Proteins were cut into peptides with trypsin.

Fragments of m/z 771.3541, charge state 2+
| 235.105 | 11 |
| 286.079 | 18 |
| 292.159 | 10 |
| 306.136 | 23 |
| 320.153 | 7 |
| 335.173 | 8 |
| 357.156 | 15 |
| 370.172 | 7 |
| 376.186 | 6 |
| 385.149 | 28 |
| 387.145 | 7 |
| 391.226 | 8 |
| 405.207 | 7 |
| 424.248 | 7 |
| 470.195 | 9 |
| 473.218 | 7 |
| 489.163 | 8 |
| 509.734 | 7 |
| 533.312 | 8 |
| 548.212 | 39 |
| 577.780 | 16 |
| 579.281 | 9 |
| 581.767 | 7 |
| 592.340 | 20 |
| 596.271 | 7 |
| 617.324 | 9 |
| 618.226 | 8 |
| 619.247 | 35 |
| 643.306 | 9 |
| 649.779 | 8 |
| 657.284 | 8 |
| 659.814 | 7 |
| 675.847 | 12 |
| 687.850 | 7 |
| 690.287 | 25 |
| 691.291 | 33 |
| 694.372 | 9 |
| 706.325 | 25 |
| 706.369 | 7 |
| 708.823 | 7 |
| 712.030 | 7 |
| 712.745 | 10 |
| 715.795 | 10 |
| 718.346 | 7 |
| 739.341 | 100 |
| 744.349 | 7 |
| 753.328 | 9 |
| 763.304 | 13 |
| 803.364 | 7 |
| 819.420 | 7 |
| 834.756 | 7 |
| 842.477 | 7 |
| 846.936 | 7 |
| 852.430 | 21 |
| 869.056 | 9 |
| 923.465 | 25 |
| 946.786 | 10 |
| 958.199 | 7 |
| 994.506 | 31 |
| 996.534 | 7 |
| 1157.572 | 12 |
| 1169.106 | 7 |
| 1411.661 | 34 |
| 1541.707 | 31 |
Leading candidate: C[+39.9949]AAVYAALPTAYC[+57.0215]K (0.40)
Neutral mass: 1540.694 Da
What each peak is: 470.195 is y3, 739.341 is y6, 852.430 is y7, 923.465 is y8, 994.506 is y9, 1157.572 is y10, 579.281 is y10++, 286.079 is b3, 385.149 is b4, 548.212 is b5, 619.247 is b6, 690.287 is b7, 803.364 is b8, 357.156 is a4, 1541.707 is precursor, 405.207 is int. AAVY